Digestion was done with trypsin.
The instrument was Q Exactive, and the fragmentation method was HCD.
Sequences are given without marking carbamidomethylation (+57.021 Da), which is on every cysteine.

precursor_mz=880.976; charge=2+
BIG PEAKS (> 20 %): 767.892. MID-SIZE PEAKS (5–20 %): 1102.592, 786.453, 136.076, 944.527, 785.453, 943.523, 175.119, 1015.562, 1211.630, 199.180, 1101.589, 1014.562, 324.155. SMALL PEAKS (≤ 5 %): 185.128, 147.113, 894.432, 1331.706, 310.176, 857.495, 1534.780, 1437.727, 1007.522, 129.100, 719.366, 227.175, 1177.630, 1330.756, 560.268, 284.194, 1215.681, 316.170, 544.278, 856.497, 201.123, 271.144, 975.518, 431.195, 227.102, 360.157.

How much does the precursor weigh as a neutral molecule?
The calculation (m/z − 1.00728) × 2 returns 1759.937 Da.

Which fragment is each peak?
[(147.113, "y1"), (310.176, "y2"), (560.268, "y4"), (1211.630, "y10"), (1437.727, "y12"), (719.366, "y12++"), (1534.780, "y13"), (767.892, "y13++"), (227.175, "b2"), (975.518, "b9"), (199.180, "a2"), (201.123, "IS internal"), (227.102, "PE internal"), (324.155, "PPE internal"), (136.076, "immonium Y")]

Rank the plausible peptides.
IIPPEPAEQLISYYK [99%]

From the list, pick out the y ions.
y1, y2, y4, y10, y12 and y13.

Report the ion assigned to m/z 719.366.
m/z 719.366 = y12++; the last 12 residues (PEPAEQLISYYK), charge 2+.